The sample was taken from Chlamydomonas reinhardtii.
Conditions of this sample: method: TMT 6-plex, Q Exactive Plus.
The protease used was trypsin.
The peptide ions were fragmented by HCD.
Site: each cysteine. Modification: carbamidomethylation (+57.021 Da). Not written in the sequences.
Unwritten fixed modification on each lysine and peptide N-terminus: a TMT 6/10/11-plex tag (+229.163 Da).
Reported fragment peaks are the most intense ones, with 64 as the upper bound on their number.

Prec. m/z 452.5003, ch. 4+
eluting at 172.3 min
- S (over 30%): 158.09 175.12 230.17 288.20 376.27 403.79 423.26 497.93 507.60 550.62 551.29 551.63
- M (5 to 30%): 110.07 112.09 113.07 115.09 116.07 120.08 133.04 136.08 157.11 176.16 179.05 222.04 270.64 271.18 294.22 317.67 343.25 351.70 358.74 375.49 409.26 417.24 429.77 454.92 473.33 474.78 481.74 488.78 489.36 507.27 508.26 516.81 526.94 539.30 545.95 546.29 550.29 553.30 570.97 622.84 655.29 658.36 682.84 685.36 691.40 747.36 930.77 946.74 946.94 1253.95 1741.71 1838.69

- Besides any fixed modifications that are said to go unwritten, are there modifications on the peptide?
  Nope.

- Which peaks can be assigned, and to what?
  112.09	R-NH3 immonium
157.11	y1-H2O
158.09	y1-NH3
175.12	y1
230.17	cleaved tag
271.18	y2-NH3
288.20	y2
294.22	b1++
351.70	y5++
358.74	b2++
417.24	y3
423.26	b3++
481.74	y7++
488.78	b4++
507.27	b8+++
546.29	y4
553.30	b5++
622.84	b6-NH3++
685.36	y5-NH3

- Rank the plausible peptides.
  KEEMEREELR (confidence 0.99)

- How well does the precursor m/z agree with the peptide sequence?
  +0.5 ppm, based on a calculated m/z of 452.5001.

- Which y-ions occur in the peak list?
  y1, y2, y3, y4, y5 and y7.

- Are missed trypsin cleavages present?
  Yes: after K1 and R6 (2 in all).

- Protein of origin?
  Central pair complex 1 (CPC1, Q6J4H1), residues 237 to 246.